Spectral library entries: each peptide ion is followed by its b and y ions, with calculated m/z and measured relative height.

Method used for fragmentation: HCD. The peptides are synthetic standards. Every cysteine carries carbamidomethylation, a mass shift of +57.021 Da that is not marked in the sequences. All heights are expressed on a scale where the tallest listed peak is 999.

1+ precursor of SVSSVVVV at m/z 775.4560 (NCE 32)
187.108(999) "b2"
217.155(189) "y2"
274.140(810) "b3"
316.223(81) "y3"
361.172(378) "b4"
460.240(837) "b5"
559.309(459) "b6"
658.377(108) "b7"

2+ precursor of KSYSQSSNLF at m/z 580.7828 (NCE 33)
166.086(864) "y1"
216.134(45) "b2"
279.170(202) "y2"
341.164(22) "b6++"
379.198(67) "b3"
466.230(67) "b4"
498.243(90) "b9++"
594.288(146) "b5"
681.320(168) "b6"
768.352(146) "b7"
882.395(999) "b8"
995.479(202) "b9"

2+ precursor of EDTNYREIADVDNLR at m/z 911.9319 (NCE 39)
175.119(559) "y1"
245.077(130) "b2"
288.203(120) "y2"
402.246(999) "y3"
460.167(30) "b4"
517.273(100) "y4"
600.820(30) "y10++"
616.341(759) "y5"
682.352(60) "y11++"
731.368(160) "y6"
779.332(90) "b6"
789.897(609) "y13++"
802.405(250) "y7"
847.411(100) "y14++"
908.374(80) "b7"
915.489(200) "y8"
1021.458(70) "b8"
1044.532(290) "y9"
1092.496(80) "b9"
1207.523(490) "b10"
1421.618(220) "b12"

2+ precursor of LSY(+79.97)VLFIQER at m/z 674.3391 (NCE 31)
175.119(100) "y1"
201.123(130) "b2"
304.162(80) "y2"
432.220(340) "y3"
444.153(440) "b3"
543.221(410) "b4"
545.304(450) "y4"
617.797(50) "y9++"
656.305(70) "b5"
692.373(999) "y5"
803.374(40) "b6"
805.457(789) "y6"
904.525(410) "y7"
1147.555(310) "y8"
1234.587(170) "y9"

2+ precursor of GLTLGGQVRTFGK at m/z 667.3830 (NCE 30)
147.113(45) "y1"
171.113(182) "b2"
204.134(136) "y2"
272.160(477) "b3"
351.203(45) "y3"
442.266(23) "b5"
452.250(45) "y4"
475.264(182) "y9++"
531.806(318) "y10++"
582.330(500) "y11++"
608.352(91) "y5"
638.872(23) "y12++"
707.420(91) "y6"
835.478(68) "y7"
882.516(45) "b9"
892.500(250) "y8"
949.521(999) "y9"
1062.605(272) "y10"
1130.632(68) "b11"
1163.653(136) "y11"
1187.653(45) "b12"

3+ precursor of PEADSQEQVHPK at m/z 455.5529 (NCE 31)
147.113(110) "y1"
191.116(10) "y3++"
227.103(380) "b2"
240.650(10) "y4++"
244.166(999) "y2"
298.140(230) "b3"
304.679(20) "y5++"
381.224(340) "y3"
413.167(579) "b4"
476.746(20) "y8++"
480.293(280) "y4"
500.199(260) "b5"
534.259(20) "y9++"
561.247(30) "b10++"
569.778(30) "y10++"
608.352(290) "y5"
628.257(140) "b6"
737.394(320) "y6"
757.300(90) "b7"
865.453(20) "y7"
885.358(50) "b8"
952.485(20) "y8"
984.427(30) "b9"
1067.512(20) "y9"

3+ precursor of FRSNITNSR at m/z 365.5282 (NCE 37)
175.119(420) "y1"
253.130(20) "b4++"
262.151(190) "y2"
304.177(140) "b2"
376.194(529) "y3"
391.209(100) "b3"
477.242(829) "y4"
505.252(999) "b4"
618.336(40) "b5"

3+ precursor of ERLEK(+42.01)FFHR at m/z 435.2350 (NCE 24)
156.593(70) "y2++"
175.119(210) "y1"
230.127(160) "y3++"
286.151(40) "b2"
303.661(150) "y4++"
312.178(490) "y2"
349.695(250) "b5++"
388.714(170) "y5++"
399.235(50) "b3"
423.229(110) "b6++"
453.235(30) "y6++"
459.246(999) "y3"
496.764(10) "b7++"
509.777(70) "y7++"
528.278(270) "b4"
565.293(50) "b8++"
587.828(20) "y8++"
606.315(589) "y4"
698.383(480) "b5"
776.420(50) "y5"
845.452(200) "b6"
992.520(60) "b7"

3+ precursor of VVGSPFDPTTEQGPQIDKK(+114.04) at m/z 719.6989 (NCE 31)
199.144(559) "b2"
256.166(170) "b3"
261.156(180) "y1"
343.198(170) "b4"
389.251(220) "y2"
421.740(320) "y6++"
450.251(100) "y7++"
504.278(330) "y3"
514.280(20) "y8++"
587.319(30) "b6"
617.362(210) "y4"
629.325(30) "y10++"
679.849(20) "y11++"
702.346(110) "b7"
728.376(639) "y12++"
745.420(60) "y5"
785.889(160) "y13++"
842.473(340) "y6"
859.423(30) "y14++"
899.495(529) "y7"
907.950(999) "y15++"
951.466(110) "y16++"
979.976(360) "y17++"
1001.494(20) "b10"
1027.553(80) "y8"
1029.510(60) "y18++"
1130.536(40) "b11"
1156.596(90) "y9"
1257.643(80) "y10"
1315.616(20) "b13"
1358.691(30) "y11"
1455.744(280) "y12"
1570.771(60) "y13"
1717.839(10) "y14"

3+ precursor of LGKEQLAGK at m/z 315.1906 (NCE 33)
147.113(759) "y1"
204.134(999) "y2"
275.171(979) "y3"
387.229(60) "y7++"
388.255(390) "y4"
415.740(110) "y8++"
428.250(80) "b4"
516.314(180) "y5"
556.309(100) "b5"
645.357(490) "y6"